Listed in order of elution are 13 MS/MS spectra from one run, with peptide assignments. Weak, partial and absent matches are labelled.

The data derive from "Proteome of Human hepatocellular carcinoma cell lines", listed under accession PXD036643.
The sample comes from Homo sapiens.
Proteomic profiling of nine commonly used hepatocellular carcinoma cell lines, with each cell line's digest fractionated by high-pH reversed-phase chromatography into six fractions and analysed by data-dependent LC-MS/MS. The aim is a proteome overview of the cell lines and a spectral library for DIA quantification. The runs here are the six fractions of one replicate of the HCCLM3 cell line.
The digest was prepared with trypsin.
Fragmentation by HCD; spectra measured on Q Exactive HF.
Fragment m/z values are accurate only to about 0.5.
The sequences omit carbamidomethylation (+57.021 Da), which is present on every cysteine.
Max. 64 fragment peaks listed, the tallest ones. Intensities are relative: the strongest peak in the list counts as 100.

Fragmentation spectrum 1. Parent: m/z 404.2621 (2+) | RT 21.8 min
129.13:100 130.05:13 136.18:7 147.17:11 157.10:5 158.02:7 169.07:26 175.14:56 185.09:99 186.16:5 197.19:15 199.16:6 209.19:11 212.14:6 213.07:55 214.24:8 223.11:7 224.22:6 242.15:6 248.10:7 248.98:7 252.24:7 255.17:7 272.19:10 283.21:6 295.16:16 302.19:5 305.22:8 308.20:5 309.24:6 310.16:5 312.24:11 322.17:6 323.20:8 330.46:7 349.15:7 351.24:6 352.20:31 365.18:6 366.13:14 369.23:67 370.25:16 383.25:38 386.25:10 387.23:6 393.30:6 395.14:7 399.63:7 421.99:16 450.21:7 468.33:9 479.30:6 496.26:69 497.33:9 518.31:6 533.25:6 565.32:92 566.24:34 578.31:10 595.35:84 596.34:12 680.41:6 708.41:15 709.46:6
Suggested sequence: VLVIAHR (secure, 99%)
Fragment annotation:
mz,ion
157.10,y1-H2O
158.02,y1-NH3
175.14,y1
185.09,a2
213.07,b2
295.16,y2-NH3 or b3-NH3
312.24,b3 or y2
365.18,y3-H2O
366.13,y3-NH3
383.25,y3
468.33,a5
496.26,y4
497.33,y4 isotope
578.31,y5-NH3
595.35,y5
596.34,y5 isotope
708.41,y6
709.46,y6 isotope

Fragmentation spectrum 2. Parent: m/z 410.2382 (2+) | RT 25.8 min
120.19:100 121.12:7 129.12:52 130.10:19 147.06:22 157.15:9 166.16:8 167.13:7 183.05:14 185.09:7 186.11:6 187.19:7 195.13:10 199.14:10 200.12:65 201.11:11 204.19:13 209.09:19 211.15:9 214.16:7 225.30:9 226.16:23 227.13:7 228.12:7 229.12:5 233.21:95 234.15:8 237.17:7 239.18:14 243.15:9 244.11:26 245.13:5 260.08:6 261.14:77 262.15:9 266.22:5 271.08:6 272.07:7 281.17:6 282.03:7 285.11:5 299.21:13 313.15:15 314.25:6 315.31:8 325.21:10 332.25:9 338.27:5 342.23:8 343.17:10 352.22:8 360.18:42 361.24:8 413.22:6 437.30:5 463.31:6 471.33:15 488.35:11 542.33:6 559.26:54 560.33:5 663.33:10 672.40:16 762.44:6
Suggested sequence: FLAQVNK (secure, 99%)
Fragment annotation:
mz,ion
129.12,y1-H2O
147.06,y1
233.21,a2
243.15,b2-H2O or y2-H2O
244.11,y2-NH3 or b2-NH3
261.14,y2 or b2
332.25,b3
342.23,y3-H2O
343.17,y3-NH3
360.18,y3
361.24,y3 isotope
488.35,y4
559.26,y5
560.33,y5 isotope
672.40,y6

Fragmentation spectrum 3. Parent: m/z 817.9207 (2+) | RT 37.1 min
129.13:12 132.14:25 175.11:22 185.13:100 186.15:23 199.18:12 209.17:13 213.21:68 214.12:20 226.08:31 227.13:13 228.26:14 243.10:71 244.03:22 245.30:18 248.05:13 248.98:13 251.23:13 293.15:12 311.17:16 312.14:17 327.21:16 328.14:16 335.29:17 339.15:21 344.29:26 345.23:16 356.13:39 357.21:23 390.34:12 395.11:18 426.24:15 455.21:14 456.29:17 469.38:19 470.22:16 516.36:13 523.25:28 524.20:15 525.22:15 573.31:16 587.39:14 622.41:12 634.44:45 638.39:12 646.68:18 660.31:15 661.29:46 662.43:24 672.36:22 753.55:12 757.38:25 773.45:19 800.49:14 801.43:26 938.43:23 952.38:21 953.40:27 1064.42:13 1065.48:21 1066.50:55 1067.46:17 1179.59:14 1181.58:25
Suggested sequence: IVLQN[+0.9840]GAHEVFNHR (secure, 98%)
Fragment annotation:
mz,ion
175.11,y1
185.13,a2
213.21,b2
312.14,y2
426.24,y3
573.31,y4
672.36,y5
801.43,y6
938.43,y7
1066.50,y9
1067.46,y9 isotope
1181.58,y10

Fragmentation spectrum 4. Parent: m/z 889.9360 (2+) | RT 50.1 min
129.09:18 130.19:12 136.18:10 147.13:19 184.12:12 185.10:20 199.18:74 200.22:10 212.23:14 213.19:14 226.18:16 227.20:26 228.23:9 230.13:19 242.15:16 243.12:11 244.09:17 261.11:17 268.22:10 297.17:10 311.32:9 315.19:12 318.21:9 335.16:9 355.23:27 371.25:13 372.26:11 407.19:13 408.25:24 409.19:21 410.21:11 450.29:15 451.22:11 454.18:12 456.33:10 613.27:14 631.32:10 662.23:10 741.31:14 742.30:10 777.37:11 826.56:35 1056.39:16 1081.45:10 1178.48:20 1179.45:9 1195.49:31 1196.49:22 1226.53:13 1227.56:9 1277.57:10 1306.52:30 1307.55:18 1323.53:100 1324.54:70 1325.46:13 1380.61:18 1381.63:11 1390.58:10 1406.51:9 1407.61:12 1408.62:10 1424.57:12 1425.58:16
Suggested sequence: IIQTPGLWESENQNK plus a sodium ion in place of a proton (+21.982 Da), site not determined (probable, 90%)
Fragment annotation:
mz,ion
129.09,y1-H2O
147.13,y1
199.18,a2
227.20,b2
244.09,y2-NH3
261.11,y2
355.23,b3
371.25,y3-H2O
456.33,b4
662.23,y11++
741.31,y6
1056.39,y8
1226.53,y10
1227.56,y10 isotope
1306.52,y11-NH3
1307.55,y11-NH3 isotope
1323.53,y11
1324.54,y11 isotope
1390.58,b12
1407.61,y12-NH3
1408.62,y12-NH3 isotope
1424.57,y12

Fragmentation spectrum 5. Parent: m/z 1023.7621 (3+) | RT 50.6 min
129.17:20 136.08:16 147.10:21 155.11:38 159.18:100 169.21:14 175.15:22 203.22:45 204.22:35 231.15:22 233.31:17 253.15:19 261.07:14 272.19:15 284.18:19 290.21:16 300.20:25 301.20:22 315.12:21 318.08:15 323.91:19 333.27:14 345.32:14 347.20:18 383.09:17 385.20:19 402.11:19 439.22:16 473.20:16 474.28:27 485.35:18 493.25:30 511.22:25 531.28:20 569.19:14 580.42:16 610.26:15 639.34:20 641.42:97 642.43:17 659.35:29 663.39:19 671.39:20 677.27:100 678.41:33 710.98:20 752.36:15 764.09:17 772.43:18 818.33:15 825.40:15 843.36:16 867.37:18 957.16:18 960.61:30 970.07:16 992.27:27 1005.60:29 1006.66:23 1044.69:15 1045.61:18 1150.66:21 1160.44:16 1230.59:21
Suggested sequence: VMWNTAVHSEFM[+15.9949]HDHADYGFPSCEGK at M+1 (probable, 85%)
Fragment annotation:
mz,ion
129.17,y1-H2O
136.08,imm Y
147.10,y1
159.18,imm W
203.22,a2
231.15,b2
333.27,y3
493.25,y4
531.28,b4
580.42,y5 or y10++
659.35,y6-H2O
677.27,y6
678.41,y6 isotope
710.98,y18+++
1230.59,y11

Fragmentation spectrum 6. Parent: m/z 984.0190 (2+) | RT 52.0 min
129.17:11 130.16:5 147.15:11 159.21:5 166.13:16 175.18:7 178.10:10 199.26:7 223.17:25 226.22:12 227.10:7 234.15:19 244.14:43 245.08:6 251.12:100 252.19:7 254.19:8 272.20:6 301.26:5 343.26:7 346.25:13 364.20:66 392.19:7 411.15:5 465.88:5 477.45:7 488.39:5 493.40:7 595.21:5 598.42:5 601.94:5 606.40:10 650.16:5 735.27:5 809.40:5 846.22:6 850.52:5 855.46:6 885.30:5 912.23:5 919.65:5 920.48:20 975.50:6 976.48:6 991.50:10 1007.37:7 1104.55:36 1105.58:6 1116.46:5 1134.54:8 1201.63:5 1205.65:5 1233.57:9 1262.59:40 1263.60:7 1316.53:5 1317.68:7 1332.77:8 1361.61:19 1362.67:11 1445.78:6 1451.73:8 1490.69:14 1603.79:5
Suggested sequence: SYIINNLQPDTTYRIR (outside chance, 30%)
Fragment annotation:
mz,ion
175.18,y1
223.17,a2
234.15,b2-NH3
251.12,b2
346.25,b3-H2O
364.20,b3
477.45,b4
809.40,y6
1262.59,y10
1263.60,y10 isotope
1332.77,a12
1490.69,y12
1603.79,y13

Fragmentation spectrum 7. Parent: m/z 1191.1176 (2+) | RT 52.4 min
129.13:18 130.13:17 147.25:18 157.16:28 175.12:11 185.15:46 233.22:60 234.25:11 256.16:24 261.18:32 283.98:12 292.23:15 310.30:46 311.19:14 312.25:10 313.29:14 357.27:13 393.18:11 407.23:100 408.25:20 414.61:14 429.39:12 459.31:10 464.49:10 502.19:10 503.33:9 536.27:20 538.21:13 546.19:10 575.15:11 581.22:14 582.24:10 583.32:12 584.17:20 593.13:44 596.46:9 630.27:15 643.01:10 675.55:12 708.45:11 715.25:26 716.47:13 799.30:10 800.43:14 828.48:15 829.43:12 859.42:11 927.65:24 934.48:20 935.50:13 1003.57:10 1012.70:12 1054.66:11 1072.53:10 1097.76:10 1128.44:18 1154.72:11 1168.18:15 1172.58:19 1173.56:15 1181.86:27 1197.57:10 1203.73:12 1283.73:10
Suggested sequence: ALATPGHTQGHLVYLLDGEPYK at M+1 (secure, 99%)
Fragment annotation:
mz,ion
129.13,y1-H2O
147.25,y1
157.16,a2
185.15,b2
256.16,b3
292.23,y2-H2O
310.30,y2
357.27,b4
407.23,y3
408.25,y3 isotope
536.27,y4
593.13,y5 or b12++
630.27,b7-H2O
708.45,y6
859.42,b9-H2O
934.48,b10 or y8
1012.70,y18++
1181.86,precursor-H2O++
1283.73,b13

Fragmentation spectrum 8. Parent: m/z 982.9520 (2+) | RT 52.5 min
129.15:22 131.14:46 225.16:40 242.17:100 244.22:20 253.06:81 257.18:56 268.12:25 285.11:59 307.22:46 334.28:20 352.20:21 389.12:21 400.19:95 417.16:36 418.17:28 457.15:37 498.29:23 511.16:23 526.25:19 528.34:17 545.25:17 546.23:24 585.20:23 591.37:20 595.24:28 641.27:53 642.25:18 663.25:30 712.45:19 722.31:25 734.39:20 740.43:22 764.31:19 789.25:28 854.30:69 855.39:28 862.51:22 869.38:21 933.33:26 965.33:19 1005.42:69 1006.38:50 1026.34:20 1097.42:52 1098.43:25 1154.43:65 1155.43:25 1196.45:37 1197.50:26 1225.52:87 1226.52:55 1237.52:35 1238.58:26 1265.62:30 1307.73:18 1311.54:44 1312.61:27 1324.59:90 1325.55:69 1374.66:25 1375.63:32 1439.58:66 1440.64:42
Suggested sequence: LQFHDVAGDIFHQQCK + a sodium ion in place of a proton (+21.982 Da) (site open) (probable, 90%)
Fragment annotation:
mz,ion
129.15,y1-H2O
225.16,b2-NH3
242.17,b2
307.22,y2
389.12,b3
417.16,y3-H2O
498.29,a4
526.25,b4
545.25,y4-H2O
546.23,y4-NH3
641.27,b5
642.25,b5 isotope
663.25,y11++
712.45,a6
722.31,b6-H2O
740.43,b6
862.51,y14++
1005.42,b9
1006.38,b9 isotope
1097.42,y8
1098.43,y8 isotope
1154.43,y9
1155.43,y9 isotope
1225.52,y10
1226.52,y10 isotope
1265.62,b11
1324.59,y11
1325.55,y11 isotope
1374.66,a12
1439.58,y12
1440.64,y12 isotope

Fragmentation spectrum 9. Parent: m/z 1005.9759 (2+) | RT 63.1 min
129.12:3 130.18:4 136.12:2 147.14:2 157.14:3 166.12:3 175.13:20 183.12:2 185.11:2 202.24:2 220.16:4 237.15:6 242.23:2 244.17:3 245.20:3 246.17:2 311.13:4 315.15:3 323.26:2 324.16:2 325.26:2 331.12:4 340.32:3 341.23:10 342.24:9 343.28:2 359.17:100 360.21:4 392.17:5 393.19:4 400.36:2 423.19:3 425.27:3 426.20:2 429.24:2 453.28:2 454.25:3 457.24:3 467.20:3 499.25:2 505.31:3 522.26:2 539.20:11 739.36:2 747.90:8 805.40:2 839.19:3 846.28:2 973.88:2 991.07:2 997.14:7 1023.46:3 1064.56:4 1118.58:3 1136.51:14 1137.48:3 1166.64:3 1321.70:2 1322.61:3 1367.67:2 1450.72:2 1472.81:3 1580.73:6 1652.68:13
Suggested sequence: AMQADISQAAQILSSDPSR and a sodium ion in place of a proton (+21.982 Da), position not fixed by the fragments (uncertain, 40%)
Fragment annotation:
mz,ion
157.14,y1-H2O
175.13,y1
185.11,b2-H2O
244.17,y2-H2O
245.20,y2-NH3
331.12,b3
341.23,y3-H2O
359.17,y3
360.21,y3 isotope
457.24,y4-NH3
522.26,b5-NH3
539.20,b5
739.36,b7
805.40,y15++
997.14,precursor-H2O++
1137.48,b11
1450.72,b14
1472.81,y14
1652.68,b16

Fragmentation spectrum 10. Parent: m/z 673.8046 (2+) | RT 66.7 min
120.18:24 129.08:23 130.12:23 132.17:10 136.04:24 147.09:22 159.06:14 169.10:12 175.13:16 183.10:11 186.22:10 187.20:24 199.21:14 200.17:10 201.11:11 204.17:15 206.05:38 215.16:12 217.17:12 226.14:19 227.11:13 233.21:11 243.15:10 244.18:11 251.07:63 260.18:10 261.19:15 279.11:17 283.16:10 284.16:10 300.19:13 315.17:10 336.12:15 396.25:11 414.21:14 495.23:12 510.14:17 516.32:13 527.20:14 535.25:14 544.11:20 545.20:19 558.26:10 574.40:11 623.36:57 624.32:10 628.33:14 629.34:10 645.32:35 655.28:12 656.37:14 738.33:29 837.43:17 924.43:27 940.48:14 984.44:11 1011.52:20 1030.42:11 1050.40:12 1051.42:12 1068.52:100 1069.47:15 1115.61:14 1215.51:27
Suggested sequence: MFGSSVDLGNLGQ plus a sodium ion in place of a proton (+21.982 Da), site not determined (probable, 90%)
Fragment annotation:
mz,ion
120.18,imm F
129.08,y1-H2O
147.09,y1
204.17,y2
251.07,a2
261.19,b2-H2O
279.11,b2
300.19,y3-NH3
336.12,b3
414.21,y4-NH3
510.14,b5
738.33,y7
837.43,y8
924.43,y9
1011.52,y10
1030.42,b10
1068.52,y11
1069.47,y11 isotope
1215.51,y12

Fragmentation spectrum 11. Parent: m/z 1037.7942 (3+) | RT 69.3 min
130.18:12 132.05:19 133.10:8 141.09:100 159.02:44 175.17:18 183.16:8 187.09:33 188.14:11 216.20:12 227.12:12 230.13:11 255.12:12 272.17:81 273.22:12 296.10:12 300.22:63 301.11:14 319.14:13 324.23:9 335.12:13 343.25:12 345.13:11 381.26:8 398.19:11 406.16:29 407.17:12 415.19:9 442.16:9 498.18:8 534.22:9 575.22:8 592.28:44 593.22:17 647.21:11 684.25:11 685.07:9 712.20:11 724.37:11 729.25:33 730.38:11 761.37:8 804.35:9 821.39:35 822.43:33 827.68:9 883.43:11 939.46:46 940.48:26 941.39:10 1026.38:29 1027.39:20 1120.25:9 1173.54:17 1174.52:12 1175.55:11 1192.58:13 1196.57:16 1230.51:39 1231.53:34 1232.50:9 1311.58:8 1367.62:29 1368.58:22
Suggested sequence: LWLDNTENDLNQGDDHGFSPLHWACR at M+1 (favoured, 65%); or LWLDNTENDLN[+0.9840]QGDDHGFSPLHWACR (outside chance, 10%); or LWLDN[+0.9840]TENDLNQGDDHGFSPLHWACR (outside chance, 5%); or LWLDNTEN[+0.9840]DLNQGDDHGFSPLHWACR (outside chance, 5%)
Fragment annotation for the leading candidate:
mz,ion
159.02,imm W
175.17,y1
272.17,a2
300.22,b2
335.12,y2
406.16,y3
575.22,y4-NH3
592.28,y4
593.22,y4 isotope
729.25,y5
730.38,y5 isotope
939.46,y7
940.48,y7 isotope
1026.38,y8
1027.39,y8 isotope
1120.25,y19++
1173.54,y9
1174.52,y9 isotope
1196.57,b10-H2O
1230.51,y10
1231.53,y10 isotope
1311.58,b11-NH3
1367.62,y11
1368.58,y11 isotope

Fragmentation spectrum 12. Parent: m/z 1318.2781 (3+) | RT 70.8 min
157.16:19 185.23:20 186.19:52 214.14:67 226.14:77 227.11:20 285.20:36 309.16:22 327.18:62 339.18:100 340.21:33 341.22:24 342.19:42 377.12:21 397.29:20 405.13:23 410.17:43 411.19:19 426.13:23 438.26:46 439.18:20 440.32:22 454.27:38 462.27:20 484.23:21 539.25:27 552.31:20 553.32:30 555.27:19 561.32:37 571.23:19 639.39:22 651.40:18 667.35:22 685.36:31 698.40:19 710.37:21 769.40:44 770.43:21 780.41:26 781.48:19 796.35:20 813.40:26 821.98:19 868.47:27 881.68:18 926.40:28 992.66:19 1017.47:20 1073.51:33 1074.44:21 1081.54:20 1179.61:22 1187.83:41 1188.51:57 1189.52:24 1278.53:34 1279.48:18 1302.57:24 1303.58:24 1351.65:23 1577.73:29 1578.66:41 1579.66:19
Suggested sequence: VGQYLKDEDDDLVSPPNTEGNQWYDFLQNSSHLK at M+1 (probable, 90%)
Fragment annotation:
mz,ion
157.16,b2
285.20,b3
397.29,y3
484.23,y4
553.32,y5-H2O
561.32,b5
571.23,y5
667.35,y6-H2O
685.36,y6
769.40,y12++
796.35,y7-NH3
813.40,y7
926.40,y8
1073.51,y9
1074.44,y9 isotope
1187.83,y20++
1188.51,y10
1189.52,y10 isotope
1278.53,b11
1279.48,b11 isotope
1351.65,y11
1577.73,b14

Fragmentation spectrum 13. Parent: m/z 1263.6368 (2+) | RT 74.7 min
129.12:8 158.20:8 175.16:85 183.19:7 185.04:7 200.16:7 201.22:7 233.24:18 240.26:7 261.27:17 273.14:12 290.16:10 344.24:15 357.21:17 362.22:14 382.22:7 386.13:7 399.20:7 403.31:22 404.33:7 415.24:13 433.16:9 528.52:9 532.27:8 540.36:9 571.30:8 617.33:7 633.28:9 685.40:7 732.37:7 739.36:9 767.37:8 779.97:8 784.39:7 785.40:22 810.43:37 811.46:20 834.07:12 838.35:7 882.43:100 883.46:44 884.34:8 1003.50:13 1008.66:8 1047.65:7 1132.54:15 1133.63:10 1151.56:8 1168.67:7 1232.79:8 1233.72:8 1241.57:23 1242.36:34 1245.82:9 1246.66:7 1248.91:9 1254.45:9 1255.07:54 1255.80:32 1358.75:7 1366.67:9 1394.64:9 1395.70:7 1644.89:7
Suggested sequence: FLTALAQDGVINEEALSVTELDR plus a sodium ion in place of a proton (+21.982 Da), site not determined (probable, 90%)
Fragment annotation:
mz,ion
158.20,y1-NH3
175.16,y1
233.24,a2
261.27,b2
273.14,y2-NH3
290.16,y2
344.24,b3-H2O
362.22,b3
386.13,y3-NH3
403.31,y3
404.33,y3 isotope
415.24,b4-H2O
433.16,b4
532.27,y4
617.33,b6
633.28,y5
732.37,y6
785.40,y14-H2O++
882.43,b8
883.46,b8 isotope
1003.50,y9
1047.65,y19++
1132.54,y10
1151.56,b11
1255.07,precursor-H2O++
1358.75,y12-NH3
1366.67,a13
1394.64,b13
1395.70,b13 isotope
1644.89,y15